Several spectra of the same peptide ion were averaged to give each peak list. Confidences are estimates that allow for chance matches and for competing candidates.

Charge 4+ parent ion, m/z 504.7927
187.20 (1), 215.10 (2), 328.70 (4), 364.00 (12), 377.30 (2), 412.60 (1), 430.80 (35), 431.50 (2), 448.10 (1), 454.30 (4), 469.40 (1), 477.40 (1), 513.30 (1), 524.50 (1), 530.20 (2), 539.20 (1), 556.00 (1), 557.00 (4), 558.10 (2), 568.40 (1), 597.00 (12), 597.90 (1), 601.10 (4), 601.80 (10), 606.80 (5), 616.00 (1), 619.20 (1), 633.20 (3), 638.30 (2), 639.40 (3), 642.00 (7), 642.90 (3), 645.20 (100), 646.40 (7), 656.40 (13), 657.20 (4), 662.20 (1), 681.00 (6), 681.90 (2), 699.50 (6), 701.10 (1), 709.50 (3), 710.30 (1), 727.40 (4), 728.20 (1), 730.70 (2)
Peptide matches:
  TLLTQVAPPGVTAHVVDVAK [0.90]
Modifications: none
Theoretical neutral mass: 2015.1415 Da
Share of listed intensity explained: 63%
Cleavages seen: 4 of 19
From protein: PTS system mannose-specific EIIAB component (manX, P69797)
Residues whose order the peaks leave open: T1-L2, L3-V6, P9-K20
Assignments: 597.00 y(12)^2, 645.20 y(13)^2, 430.80 y(13)^3, 681.00 y(14)^2, 601.80 y(18)^3, 656.40 b(6), 727.40 b(7)

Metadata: Taxon: Escherichia coli. The technique used to fragment the peptides was CID. Fragment tolerance: 0.5 m/z.